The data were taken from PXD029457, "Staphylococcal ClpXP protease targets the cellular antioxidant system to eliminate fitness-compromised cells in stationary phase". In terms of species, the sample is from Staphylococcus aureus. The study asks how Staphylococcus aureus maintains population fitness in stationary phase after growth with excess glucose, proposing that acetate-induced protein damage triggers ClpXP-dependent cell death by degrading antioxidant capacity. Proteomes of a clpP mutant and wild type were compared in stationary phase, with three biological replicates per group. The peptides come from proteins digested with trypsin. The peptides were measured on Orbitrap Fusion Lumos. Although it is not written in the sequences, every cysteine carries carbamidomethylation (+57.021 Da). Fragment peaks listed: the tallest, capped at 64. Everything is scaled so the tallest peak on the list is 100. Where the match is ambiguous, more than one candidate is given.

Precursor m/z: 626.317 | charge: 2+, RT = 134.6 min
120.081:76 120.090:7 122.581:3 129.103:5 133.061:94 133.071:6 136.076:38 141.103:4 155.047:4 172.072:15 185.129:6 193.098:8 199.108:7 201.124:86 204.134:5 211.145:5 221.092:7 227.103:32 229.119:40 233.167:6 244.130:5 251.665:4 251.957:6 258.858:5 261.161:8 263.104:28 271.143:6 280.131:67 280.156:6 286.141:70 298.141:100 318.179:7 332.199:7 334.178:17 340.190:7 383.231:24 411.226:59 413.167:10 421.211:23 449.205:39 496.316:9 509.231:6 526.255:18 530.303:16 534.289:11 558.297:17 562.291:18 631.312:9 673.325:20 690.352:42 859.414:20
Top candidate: DLGYLPEALFN
Match confidence: confident
Other contenders: n/a
Formula: C59H86N12O18 | Calculated mass: 1250.6183 Da | Share of listed intensity explained: 81% | Bonds covered: 6 of 10 | Protein: Glutamate--tRNA ligase (gltX, P67021) | Protein positions: 269-279 | Protein's organism: Staphylococcus aureus
Ion assignments:
120.081 76 imm(F)
120.090 7 none
122.581 3 none
129.103 5 none
133.061 94 y1
133.071 6 none
136.076 38 imm(Y)
141.103 4 none
155.047 4 none
172.072 15 none
185.129 6 int(AL)
193.098 8 int(GY-CO)
199.108 7 int(PE-CO)
201.124 86 a2
204.134 5 none
211.145 5 int(LP)
221.092 7 int(GY)
227.103 32 int(PE)
229.119 40 b2
233.167 6 int(LF-CO)
244.130 5 none
251.665 4 none
251.957 6 none
258.858 5 none
261.161 8 int(LF)
263.104 28 y2-NH3
271.143 6 none
280.131 67 y2
280.156 6 none
286.141 70 b3
298.141 100 int(PEA)
318.179 7 none
332.199 7 int(ALF)
334.178 17 int(LGY)
340.190 7 int(LPE)
383.231 24 none
411.226 59 int(LPEA)
413.167 10 none
421.211 23 a4
449.205 39 b4
496.316 9 none
509.231 6 none
526.255 18 none
530.303 16 none
534.289 11 none
558.297 17 int(PEALF)
562.291 18 b5
631.312 9 none
673.325 20 y6-NH3
690.352 42 y6
859.414 20 none